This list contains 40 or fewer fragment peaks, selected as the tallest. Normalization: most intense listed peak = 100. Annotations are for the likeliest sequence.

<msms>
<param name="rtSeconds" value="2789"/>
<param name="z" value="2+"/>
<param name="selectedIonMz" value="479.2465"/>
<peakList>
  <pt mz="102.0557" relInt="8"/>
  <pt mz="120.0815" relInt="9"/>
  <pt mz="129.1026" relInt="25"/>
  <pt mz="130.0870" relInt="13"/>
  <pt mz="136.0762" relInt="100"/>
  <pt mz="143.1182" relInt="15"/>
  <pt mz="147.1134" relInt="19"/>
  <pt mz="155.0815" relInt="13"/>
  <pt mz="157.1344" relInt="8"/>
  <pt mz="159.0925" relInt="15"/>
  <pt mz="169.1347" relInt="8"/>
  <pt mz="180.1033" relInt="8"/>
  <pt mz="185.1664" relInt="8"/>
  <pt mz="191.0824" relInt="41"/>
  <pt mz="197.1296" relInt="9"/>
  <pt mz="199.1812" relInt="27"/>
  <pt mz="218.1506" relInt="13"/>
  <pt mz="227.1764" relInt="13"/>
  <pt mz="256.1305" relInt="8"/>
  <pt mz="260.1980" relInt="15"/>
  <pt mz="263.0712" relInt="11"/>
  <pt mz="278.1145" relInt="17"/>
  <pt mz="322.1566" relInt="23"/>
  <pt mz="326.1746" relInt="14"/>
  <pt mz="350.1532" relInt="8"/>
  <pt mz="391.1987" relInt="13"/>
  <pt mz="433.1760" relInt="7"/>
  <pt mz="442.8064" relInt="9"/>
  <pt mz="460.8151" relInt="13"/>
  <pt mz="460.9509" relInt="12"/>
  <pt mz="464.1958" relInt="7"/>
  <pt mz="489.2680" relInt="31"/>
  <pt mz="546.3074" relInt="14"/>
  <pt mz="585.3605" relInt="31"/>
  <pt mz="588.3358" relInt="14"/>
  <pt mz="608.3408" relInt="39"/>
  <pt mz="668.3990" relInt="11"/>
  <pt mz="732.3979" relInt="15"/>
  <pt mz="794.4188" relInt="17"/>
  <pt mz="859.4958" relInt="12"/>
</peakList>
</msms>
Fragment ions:
m/z 147.11: y1+ +K
m/z 218.15: y2+ +A
m/z 608.34: y5+ +YNL
m/z 794.42: y6+ +W
m/z 350.15: b2+ +YW
m/z 129.10: y1-H2O+
m/z 130.09: y1-NH3+
m/z 322.16: a2+
m/z 391.20: YNL internal
m/z 464.20: WYN internal
m/z 136.08: imm. Y
m/z 159.09: imm. W
First choice: YWYNLAK
Reliability: near certain, 98%
Mods: none
Calculated mass: 956.4756 Da
Precursor mass error: +3.0 ppm
Bonds covered: 4 of 6
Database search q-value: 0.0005
Source protein: J-type co-chaperone JAC1, mitochondrial (JAC1, P53193)
Residues: 163-169
Protein's organism: Saccharomyces cerevisiae
Order not fixed by the main ion series: Y3-L5

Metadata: Sample origin: Saccharomyces cerevisiae. Recorded for this sample: material: mitochondria; genotype: wild type; method: Orbitrap Exploris 480, DDA positive mode. Cleaved with trypsin. Fragmentation was done with HCD.